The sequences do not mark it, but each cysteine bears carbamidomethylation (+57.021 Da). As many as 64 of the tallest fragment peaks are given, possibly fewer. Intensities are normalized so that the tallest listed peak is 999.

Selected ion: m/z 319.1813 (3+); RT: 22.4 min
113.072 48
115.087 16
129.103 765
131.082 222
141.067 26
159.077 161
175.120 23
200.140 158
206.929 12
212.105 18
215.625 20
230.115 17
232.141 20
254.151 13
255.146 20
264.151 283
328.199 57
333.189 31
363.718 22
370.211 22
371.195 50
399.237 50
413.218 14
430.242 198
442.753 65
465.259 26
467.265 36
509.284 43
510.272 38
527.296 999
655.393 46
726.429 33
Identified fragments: 175.12: y1 +R | 232.14: y2 +G | 333.19: y3 +T | 430.24: y4 +P | 215.63: y4++ | 527.30: y5 +P | 264.15: y5++ | 655.39: y6 +K | 328.20: y6++ | 726.43: y7 +A | 363.72: y7++ | 399.24: y8++ +A | 442.75: y9++ +S | 159.08: b2 +AS | 230.12: b3 +A | 413.22: y4-NH3 | 509.28: y5-H2O | 510.27: y5-NH3 | 255.15: y5-H2O++ | 141.07: b2-H2O | 212.11: b3-H2O | 131.08: a2 | 200.14: int AK
Candidate sequences: {"ASAAKPPTGR": "90%"}
Precursor mass error: -2.7 ppm
Matched intensity: 72%
Bond coverage: 9 of 9
Stretches of unproven order: none

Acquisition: Sample origin: Homo sapiens. Enzyme used for proteolysis: trypsin. The experiment used HCD for fragmentation.